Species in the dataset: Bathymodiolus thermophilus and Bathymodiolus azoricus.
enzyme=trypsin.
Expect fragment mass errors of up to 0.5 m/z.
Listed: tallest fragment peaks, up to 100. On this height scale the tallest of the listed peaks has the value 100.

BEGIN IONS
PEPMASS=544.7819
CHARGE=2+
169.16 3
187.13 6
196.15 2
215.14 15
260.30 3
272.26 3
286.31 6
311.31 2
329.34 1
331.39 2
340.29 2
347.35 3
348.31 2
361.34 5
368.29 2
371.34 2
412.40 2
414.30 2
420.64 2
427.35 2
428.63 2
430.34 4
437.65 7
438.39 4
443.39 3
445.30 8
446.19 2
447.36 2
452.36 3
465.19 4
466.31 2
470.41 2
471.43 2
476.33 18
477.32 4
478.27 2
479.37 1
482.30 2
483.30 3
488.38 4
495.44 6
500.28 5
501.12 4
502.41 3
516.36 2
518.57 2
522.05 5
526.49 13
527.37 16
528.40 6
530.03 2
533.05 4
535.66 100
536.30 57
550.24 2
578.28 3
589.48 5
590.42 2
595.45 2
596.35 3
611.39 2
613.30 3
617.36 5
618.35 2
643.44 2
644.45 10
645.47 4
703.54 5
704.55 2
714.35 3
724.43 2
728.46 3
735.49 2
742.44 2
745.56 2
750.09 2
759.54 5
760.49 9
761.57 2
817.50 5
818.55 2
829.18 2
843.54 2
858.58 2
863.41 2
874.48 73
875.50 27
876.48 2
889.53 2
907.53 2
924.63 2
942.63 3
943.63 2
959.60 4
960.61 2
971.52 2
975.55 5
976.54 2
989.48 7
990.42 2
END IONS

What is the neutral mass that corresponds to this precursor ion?
Multiplying (m/z − 1.00728) by 2 gives a neutral mass of 1087.549 Da.

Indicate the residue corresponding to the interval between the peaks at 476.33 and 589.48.
The separation is 113.15, consistent with leucine or isoleucine (L/I) at residue mass 113.08.

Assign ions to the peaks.
  535.66 prec-H2O(2+)
  874.48 y9
  875.50 y9 M+1
  476.33 y4
  215.14 b2
  760.49 y7
  989.48 y10
  187.13 a2
  589.48 y5
  817.50 y8
  500.28 b6
  361.34 y3
  703.54 y6
  477.32 y4 M+1
  613.30 b7
  483.30 b6-NH3
  728.46 b8
  260.30 y2
  596.35 b7-NH3
  942.63 b10
  272.26 b3
  742.44 y7-H2O
  482.30 b6-H2O
  704.55 y6 M+1
  761.57 y7 M+1
  990.42 y10 M+1
  818.55 y8 M+1
  590.42 y5 M+1

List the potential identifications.
1. VDGGGNIDTLK, firm

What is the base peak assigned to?
m/z 535.66 corresponds to prec-H2O(2+), i.e. the whole peptide after loss of water.

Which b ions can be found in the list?
b2, b3, b6, b7, b8 and b10.